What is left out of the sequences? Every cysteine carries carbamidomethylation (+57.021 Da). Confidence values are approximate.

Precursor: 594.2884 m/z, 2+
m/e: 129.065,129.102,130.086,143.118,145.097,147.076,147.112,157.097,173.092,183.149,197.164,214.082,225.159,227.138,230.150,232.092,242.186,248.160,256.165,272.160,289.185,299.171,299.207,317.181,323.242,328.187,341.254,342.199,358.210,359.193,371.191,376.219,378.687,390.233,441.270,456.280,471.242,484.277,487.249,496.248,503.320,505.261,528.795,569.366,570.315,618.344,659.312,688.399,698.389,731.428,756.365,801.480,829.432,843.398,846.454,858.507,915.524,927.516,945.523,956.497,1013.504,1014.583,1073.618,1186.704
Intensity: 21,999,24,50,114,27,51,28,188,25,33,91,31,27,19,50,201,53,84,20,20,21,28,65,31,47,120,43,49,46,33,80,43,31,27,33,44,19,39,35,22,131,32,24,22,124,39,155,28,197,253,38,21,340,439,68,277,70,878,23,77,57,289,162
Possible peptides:
1. SSGISPYFSSR, 0.90
PTMs: none
Chemical formula: C52H78N14O18
Explained intensity: 14%
Precursor neutral mass: 1186.562 Da
Order taken from the database: F8-R11
Annotation: 147.076 [a2], 214.082 [b3-H2O], 232.092 [b3], 378.687 [y6^2], 496.248 [y4], 659.312 [y5], 756.365 [y6], 843.398 [y7], 1013.504 [y9]
Probable co-eluting peptide: LKVDLLEQTK/2 at m/z 593.86, with 147.112 [y1], 242.186 [b2], 248.160 [y2], 341.254 [b3], 376.219 [y3], 456.280 [b4], 505.261 [y4], 569.366 [b5], 618.344 [y5], 731.428 [y6], 846.454 [y7], 945.523 [y8], 1073.618 [y9]

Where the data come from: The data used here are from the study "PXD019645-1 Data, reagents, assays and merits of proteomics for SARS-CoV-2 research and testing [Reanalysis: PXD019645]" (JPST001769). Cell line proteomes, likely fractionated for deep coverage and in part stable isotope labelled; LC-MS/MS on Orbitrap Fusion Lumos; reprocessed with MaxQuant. Digestion protease: trypsin. Data were collected on Orbitrap Fusion Lumos.